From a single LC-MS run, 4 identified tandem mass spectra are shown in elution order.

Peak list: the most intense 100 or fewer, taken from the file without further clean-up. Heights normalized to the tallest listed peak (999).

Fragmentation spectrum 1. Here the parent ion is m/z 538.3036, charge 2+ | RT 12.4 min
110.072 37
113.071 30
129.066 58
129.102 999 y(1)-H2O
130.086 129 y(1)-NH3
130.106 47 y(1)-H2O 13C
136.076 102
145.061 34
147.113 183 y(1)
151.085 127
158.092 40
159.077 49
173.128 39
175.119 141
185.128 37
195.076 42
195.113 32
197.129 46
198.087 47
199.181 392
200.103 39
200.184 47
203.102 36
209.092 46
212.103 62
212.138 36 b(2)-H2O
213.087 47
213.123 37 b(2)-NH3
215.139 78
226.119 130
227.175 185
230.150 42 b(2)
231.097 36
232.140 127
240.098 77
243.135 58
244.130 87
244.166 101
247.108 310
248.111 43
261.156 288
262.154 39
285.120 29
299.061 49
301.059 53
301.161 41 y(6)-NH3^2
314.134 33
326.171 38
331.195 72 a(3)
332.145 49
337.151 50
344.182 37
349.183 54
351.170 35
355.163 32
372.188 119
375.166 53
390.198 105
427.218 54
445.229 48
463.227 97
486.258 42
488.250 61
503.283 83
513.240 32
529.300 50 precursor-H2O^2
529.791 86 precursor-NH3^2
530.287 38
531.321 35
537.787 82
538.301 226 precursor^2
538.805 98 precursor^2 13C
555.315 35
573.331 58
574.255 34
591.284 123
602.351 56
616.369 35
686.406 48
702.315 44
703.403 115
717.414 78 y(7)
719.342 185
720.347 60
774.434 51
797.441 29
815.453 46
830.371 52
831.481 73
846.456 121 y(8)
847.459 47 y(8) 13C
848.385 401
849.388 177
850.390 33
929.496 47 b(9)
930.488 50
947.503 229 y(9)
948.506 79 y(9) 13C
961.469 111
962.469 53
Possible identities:
- KTEVVADSVK (90%)

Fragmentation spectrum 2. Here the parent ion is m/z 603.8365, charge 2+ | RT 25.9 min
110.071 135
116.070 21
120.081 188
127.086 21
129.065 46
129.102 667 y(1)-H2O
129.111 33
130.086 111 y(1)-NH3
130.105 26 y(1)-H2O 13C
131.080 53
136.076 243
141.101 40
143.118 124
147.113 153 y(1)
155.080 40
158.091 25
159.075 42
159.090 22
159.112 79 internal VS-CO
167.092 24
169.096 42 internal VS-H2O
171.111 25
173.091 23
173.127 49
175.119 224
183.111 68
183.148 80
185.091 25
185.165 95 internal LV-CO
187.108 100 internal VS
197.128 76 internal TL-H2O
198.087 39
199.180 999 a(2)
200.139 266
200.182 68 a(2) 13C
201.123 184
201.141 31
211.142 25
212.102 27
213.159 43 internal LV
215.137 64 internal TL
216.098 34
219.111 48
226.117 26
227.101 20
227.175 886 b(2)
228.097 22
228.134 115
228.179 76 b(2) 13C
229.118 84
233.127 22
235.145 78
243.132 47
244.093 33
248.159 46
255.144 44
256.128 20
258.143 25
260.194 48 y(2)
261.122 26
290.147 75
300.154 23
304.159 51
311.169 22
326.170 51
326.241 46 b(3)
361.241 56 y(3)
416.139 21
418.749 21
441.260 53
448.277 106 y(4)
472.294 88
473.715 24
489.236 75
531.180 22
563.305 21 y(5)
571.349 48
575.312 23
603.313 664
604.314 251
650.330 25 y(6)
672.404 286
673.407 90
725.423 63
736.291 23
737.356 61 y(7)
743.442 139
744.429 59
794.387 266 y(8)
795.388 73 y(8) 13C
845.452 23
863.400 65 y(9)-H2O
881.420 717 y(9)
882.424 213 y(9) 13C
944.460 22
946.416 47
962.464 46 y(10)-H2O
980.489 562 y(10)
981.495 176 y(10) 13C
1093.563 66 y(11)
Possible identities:
- LLVSGSSDSTLK (90%)

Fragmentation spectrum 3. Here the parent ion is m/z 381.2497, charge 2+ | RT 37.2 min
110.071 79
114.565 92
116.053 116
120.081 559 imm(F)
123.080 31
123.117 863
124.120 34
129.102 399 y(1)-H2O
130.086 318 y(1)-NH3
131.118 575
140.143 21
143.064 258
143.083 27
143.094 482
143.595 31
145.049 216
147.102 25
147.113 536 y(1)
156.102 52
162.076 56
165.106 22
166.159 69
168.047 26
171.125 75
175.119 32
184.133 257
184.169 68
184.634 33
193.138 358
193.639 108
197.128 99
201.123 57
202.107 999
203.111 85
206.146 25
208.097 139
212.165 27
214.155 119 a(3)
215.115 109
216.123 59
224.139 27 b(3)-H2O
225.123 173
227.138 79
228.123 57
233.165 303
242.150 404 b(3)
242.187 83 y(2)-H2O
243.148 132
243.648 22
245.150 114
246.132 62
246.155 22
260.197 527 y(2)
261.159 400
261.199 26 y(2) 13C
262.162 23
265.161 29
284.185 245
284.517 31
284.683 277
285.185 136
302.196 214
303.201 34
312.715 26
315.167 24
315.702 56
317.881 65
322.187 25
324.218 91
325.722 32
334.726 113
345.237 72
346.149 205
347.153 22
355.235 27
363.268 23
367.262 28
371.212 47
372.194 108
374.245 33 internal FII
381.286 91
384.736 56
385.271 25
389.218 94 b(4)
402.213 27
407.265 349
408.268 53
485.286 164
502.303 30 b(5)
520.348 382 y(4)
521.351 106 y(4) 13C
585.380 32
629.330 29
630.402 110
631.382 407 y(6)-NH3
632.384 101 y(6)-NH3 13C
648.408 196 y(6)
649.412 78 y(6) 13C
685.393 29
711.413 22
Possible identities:
- IAGFIIK (90%)

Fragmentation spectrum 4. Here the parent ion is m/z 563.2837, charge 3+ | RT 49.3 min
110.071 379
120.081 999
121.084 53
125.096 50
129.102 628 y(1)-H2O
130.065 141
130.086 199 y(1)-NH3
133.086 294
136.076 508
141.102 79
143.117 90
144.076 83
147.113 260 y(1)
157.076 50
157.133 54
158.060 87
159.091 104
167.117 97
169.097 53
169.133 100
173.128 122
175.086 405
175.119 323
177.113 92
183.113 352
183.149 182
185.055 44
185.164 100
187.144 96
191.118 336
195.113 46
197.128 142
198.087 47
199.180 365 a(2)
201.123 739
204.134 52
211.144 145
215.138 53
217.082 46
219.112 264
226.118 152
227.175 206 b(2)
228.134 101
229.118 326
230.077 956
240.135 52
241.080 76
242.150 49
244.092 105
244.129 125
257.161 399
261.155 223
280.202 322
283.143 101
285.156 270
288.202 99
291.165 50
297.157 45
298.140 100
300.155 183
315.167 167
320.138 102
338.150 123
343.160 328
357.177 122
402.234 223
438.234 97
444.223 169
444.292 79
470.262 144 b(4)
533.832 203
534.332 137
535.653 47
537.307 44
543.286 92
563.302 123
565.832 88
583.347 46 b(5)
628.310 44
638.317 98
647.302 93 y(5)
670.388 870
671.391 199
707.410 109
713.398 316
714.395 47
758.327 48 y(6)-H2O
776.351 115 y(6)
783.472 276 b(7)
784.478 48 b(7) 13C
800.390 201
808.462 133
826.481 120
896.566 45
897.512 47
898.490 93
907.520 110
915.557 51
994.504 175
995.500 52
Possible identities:
- LLQDLLSEEENQEK (90%)

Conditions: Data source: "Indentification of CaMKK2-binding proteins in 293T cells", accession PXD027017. Organism(s): Homo sapiens. Proteins were subjected to digestion with trypsin. Acquisition: HCD on Q Exactive.